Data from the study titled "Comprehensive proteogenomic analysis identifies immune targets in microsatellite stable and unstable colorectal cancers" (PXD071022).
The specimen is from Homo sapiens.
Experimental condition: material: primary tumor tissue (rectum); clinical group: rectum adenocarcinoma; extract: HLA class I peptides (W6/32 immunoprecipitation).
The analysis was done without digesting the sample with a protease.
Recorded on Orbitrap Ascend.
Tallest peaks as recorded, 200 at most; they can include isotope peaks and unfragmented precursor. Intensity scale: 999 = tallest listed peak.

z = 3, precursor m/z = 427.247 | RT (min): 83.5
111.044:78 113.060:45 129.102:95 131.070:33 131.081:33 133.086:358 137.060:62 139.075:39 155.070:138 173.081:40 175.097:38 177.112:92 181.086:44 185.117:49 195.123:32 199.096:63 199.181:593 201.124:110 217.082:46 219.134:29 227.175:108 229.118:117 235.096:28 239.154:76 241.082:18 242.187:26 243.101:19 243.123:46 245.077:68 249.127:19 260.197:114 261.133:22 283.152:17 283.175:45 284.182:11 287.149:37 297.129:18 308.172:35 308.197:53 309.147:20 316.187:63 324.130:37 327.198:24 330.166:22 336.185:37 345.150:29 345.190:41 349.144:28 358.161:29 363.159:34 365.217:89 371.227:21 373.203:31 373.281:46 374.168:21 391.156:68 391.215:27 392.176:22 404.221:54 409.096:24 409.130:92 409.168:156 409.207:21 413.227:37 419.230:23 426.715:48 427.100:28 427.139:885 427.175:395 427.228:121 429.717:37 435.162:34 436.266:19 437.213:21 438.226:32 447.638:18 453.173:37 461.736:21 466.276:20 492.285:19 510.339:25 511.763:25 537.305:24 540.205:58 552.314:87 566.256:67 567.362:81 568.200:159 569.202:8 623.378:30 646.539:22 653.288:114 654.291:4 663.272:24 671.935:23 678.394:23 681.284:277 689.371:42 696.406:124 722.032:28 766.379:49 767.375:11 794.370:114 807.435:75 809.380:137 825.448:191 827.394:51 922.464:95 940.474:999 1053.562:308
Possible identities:
  ILLDEEGHIKL [possible, 50%]
  ILLDEEGHIKI [possible, 50%]
Mass alone cannot separate the I and L versions.
Ions assigned, assuming the first: y8 = 940.474; a2 = 199.181; y9 = 1053.562; y7 = 825.448; y6 = 696.406; y2 = 260.197; b2 = 227.175; y8-H2O = 922.464; y5 = 567.362; y7-H2O = 807.435; y7-H2O(2+) = 404.221; y3 = 373.281; EGH internal = 324.130; EEGH internal = 453.173; y7(2+) = 413.227; GHI internal = 308.172; LDE internal = 358.161; y2-H2O = 242.187; y4 = 510.339; y6-H2O = 678.394; EGHI internal = 437.213; y8-H2O(2+) = 461.736; GHIK internal = 436.266; y5(2+) = 284.182